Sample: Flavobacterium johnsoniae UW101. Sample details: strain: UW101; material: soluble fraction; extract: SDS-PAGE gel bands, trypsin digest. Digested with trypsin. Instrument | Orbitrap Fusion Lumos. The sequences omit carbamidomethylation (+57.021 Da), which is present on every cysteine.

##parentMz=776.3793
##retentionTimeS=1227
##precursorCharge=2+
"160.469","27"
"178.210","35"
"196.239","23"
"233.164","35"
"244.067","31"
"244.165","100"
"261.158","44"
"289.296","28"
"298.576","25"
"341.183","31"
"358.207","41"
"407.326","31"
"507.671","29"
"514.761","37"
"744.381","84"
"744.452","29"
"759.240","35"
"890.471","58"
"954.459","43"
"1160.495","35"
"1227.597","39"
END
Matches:
#1 IFAEHGM(ox)TYKNPK	0.90
Modifications: oxidation on M7
Chemical formula: C70H106N18O20S
Monoisotopic mass: 1550.7551 Da
Precursor error: -7.1 ppm
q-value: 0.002
Taxon: Flavobacterium johnsoniae
Residues whose order the peaks leave open: I1-F2, A3-H5, G6-K10, P12-K13
Labelled peaks: 233.164 is a2 | 244.165 is y2 | 261.158 is b2 | 341.183 is y3-NH3 | 358.207 is y3 | 744.381 is prec-CH4SO^2 | 890.471 is y8-CH4SO | 954.459 is y8